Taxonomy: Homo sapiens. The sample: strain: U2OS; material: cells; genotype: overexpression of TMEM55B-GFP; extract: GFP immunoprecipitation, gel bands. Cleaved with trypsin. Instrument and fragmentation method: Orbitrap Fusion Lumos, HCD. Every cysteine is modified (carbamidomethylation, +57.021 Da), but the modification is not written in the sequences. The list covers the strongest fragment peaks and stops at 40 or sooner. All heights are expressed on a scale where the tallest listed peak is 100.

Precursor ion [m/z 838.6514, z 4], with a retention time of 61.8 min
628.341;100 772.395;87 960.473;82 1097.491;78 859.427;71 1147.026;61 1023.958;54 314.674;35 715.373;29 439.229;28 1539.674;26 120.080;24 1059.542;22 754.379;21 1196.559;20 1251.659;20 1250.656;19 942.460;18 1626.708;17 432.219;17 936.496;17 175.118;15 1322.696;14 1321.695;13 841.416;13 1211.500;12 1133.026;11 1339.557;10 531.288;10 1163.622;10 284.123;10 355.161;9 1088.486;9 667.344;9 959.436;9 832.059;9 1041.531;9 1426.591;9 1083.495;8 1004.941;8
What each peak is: 175.118 y(1) | 432.219 y(4) | 531.288 y(5) | 628.341 y(6) | 314.674 y(6) 2+ | 715.373 y(7) | 772.395 y(8) | 859.427 y(9) | 960.473 y(10) | 1059.542 y(11) | 439.229 b(4) | 1211.500 b(11) | 1339.557 b(12) | 1426.591 b(13) | 1539.674 b(14) | 1626.708 b(15) | 959.436 b(17) 2+ | 1023.958 b(18) 2+ | 1097.491 b(19) 2+ | 1147.026 b(20) 2+ | 1196.559 b(21) 2+ | 754.379 y(8)-H2O | 841.416 y(9)-H2O | 942.460 y(10)-H2O | 1041.531 y(11)-H2O | 1088.486 b(19)-H2O 2+ | 120.080 F immonium
Top hit: STLHPVGCEDDQSLSKYEFVVTSGSPVAADR
Conf.: 0.99
Formula: C143H223N39O52S | Precursor error: +1.2 ppm | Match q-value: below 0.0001 | From protein: Folliculin (FLCN, Q8NFG4) | Precursor neutral mass: 3350.576 Da | Order not fixed by the main ion series: S1-H4, P5-D11, K16-Y17, A28-D30